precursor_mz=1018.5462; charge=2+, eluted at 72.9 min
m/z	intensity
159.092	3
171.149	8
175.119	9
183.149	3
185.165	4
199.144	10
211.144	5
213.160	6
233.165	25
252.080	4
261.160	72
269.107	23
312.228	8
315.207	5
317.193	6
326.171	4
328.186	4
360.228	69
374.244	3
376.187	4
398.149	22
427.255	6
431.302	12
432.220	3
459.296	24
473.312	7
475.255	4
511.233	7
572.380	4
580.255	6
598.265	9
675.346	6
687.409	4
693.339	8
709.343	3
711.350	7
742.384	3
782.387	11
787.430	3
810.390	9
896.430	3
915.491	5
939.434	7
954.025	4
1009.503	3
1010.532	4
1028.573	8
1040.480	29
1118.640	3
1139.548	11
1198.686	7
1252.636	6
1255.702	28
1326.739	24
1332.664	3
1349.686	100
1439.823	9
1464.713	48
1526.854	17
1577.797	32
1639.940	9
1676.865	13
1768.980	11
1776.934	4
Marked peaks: 175.119 = y(1), 709.343 = y(5), 810.390 = y(6), 939.434 = y(7), 1040.480 = y(8), 1139.548 = y(9), 1252.636 = y(10), 1349.686 = y(11), 675.346 = y(11)^2+, 1464.713 = y(12), 1577.797 = y(13), 1676.865 = y(14), 261.160 = b(2), 360.228 = b(3), 459.296 = b(4), 572.380 = b(5), 687.409 = b(6), 1332.664 = y(11)-NH3, 233.165 = a(2), 431.302 = a(4), 171.149 = int VV-CO, 183.149 = int PL-CO, 185.165 = int LV-CO, 199.144 = int VV, 211.144 = int PL, 213.160 = int LV, 312.228 = int LVV, 326.171 = int IDP, 328.186 = int VID, 427.255 = int VVID, 159.092 = Imm-W
Peptide matches:
1. FLVVIDPLVTETSNFWR, 99%
Mods: none
Intensity explained: 67%
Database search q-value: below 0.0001

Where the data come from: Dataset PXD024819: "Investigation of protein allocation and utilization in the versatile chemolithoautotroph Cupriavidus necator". The origin of the sample is Cupriavidus necator H16. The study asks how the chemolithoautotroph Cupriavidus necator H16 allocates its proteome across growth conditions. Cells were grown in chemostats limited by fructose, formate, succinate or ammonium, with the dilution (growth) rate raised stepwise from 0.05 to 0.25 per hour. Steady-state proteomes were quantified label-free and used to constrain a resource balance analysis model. Experimental condition: strain: H16 (DSM 428); genome: GCA_000009285.2; material: whole cells; setting: chemostat steady state; medium: minimal medium, ammonium limitation (fructose carbon source); dilution rate: 0.25 per hour. Enzyme used for proteolysis: trypsin. Tandem mass spectra were obtained on Q Exactive HF by means of HCD fragmentation.